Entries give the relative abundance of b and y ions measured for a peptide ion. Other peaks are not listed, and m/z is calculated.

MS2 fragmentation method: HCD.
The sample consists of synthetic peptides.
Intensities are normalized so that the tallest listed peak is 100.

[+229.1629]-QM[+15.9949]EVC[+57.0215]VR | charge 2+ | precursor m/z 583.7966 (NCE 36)
992.474	10.0 = b6
893.406	20.0 = b5
733.375	30.0 = b4
662.329	20.0 = y5
634.307	30.0 = b3
533.286	50.0 = y4
358.229	50.0 = b1
274.187	10.0 = y2
175.119	100.0 = y1

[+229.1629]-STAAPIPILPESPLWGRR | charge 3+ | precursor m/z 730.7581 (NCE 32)
1097.585	27.8 = y9
1093.682	11.1 = b9
1008.578	5.6 = b17^2
980.598	11.1 = b8
815.975	11.1 = y14^2
784.458	5.6 = y6
770.461	100.0 = b6
710.907	50.0 = y12^2
657.377	5.6 = b5
605.838	22.2 = y10^2
560.324	72.2 = b4
549.296	66.7 = y9^2
489.287	11.1 = b3
436.248	61.1 = y7^2
392.732	11.1 = y6^2
317.202	11.1 = b1
175.119	16.7 = y1

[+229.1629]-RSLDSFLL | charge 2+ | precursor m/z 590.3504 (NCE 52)
788.446	5.0 = b5
701.414	30.0 = b4
586.387	6.0 = b3
473.303	4.0 = b2
394.727	7.0 = b5^2
386.271	9.0 = b1
351.211	100.0 = b4^2
245.186	3.0 = y2
132.102	7.0 = y1

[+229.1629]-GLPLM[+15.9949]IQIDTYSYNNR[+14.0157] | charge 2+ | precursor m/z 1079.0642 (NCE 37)
1400.680	15.0 = y11
1287.596	21.0 = y10
1226.702	7.0 = b9
1159.538	16.0 = y9
998.591	4.0 = b7
931.427	51.0 = y7
870.532	8.0 = b6
830.379	9.0 = y6
757.448	14.0 = b5
667.316	7.0 = y5
610.413	33.0 = b4
497.328	9.0 = b3
417.220	6.0 = y3
400.276	100.0 = b2
303.178	5.0 = y2
287.192	80.0 = b1
189.135	21.0 = y1

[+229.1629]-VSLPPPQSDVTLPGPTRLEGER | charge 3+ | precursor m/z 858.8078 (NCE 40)
1424.786	3.0 = y13
1325.717	2.0 = y12
1224.670	3.0 = y11
1200.652	3.0 = b21^2
1150.631	4.0 = b9
1123.592	6.0 = y21^2
1111.585	12.0 = y10
1023.534	27.0 = y19^2
1014.533	4.0 = y9
975.008	21.0 = y18^2
957.511	3.0 = y8
948.572	2.0 = b7
926.482	13.0 = y17^2
877.955	2.0 = y16^2
860.458	1.0 = y7
813.926	5.0 = y15^2
770.410	2.0 = y14^2
759.411	1.0 = y6
712.896	30.0 = y13^2
663.362	3.0 = y12^2
626.407	14.0 = b4
612.838	4.0 = y11^2
603.310	6.0 = y5
556.296	13.0 = y10^2
529.355	100.0 = b3
507.770	1.0 = y9^2
490.226	3.0 = y4
479.259	2.0 = y8^2
416.271	85.0 = b2
361.183	19.0 = y3
329.239	33.0 = b1
175.119	35.0 = y1